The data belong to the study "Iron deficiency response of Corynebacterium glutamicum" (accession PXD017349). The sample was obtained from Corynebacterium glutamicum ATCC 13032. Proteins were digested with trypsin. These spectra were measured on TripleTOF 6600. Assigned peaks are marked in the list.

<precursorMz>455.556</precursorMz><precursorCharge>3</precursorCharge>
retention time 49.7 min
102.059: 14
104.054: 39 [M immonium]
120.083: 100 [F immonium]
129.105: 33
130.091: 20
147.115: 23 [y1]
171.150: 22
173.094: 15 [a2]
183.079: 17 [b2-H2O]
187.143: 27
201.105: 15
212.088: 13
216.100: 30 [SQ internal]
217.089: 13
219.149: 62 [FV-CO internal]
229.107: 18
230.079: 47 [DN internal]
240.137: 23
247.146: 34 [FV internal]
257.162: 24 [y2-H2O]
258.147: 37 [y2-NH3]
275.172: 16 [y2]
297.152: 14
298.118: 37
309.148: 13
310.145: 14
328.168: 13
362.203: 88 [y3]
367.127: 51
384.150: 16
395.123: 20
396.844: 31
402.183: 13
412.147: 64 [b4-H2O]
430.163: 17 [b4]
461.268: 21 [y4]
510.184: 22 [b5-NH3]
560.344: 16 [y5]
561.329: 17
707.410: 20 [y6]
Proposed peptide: EADNPMFVVSQK
Probability: 99%
Formula: C59H93N15O20S
Matched intensity: 61%
Bond coverage: 7 of 11
Species: Corynebacterium glutamicum
Neutral mass: 1363.646 Da